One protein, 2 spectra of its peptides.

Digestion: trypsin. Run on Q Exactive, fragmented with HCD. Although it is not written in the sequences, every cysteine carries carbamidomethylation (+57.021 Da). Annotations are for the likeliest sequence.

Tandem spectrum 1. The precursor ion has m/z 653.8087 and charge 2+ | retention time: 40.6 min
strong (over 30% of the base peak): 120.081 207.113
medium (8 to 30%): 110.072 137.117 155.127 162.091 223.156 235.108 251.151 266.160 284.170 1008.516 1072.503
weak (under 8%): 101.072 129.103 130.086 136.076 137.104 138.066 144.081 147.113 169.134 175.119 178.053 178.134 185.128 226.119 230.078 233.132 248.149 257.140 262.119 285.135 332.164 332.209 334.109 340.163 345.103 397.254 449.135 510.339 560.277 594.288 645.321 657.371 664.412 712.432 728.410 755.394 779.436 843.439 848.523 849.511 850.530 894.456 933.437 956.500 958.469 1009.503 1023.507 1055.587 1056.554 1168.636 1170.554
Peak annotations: 120.08 F immonium | 137.12 y1-H2O | 155.13 y1 | 207.11 a2 | 230.08 internal-ND | 235.11 b2 | 262.12 internal-FN | 266.16 y2-H2O | 284.17 y2 | 332.16 internal-AM[Oxidation]L | 334.11 internal-DAM[Oxidation] | 345.10 internal-NDD | 397.25 y3 | 449.14 internal-DDAM[Oxidation] | 510.34 y4 | 657.37 y5 | 664.41 y6-CH4SO | 728.41 y6 | 779.44 y7-CH4SO | 843.44 y7 | 958.47 y8 | 1008.52 y9-CH4SO | 1072.50 y9
Top hit: SFNDDAM[Oxidation]LIEK[Label:13C(6)15N(2)]
Assignment confidence: 0.99

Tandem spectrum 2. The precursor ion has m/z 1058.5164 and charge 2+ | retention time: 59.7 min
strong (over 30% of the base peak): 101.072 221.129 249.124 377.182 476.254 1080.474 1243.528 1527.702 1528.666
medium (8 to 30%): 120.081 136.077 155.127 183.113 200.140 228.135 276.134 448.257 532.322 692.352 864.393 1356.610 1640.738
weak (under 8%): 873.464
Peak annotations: 101.07 Q immonium | 120.08 F immonium | 136.08 Y immonium | 155.13 y1 | 200.14 internal-QV-CO | 221.13 a2 | 228.14 internal-QV | 249.12 b2 | 276.13 internal-FQ | 377.18 b3 | 448.26 a4 | 476.25 b4 | 532.32 y4 | 692.35 y5 | 864.39 y7 | 1080.47 y9 | 1243.53 y10 | 1356.61 y11 | 1527.70 y13
Top hit: TFQVLGNLYSEGDCTYLK[Label:13C(6)15N(2)]
Assignment confidence: 0.99

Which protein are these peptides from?
Methylcrotonoyl-CoA carboxylase subunit alpha, mitochondrial (MCCC1, Q96RQ3, Homo sapiens).

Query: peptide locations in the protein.
SFNDDAMLIEK (238-248), TFQVLGNLYSEGDCTYLK (582-599).

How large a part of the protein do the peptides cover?
The peptides include 29 of the 725 residues of the protein (4%).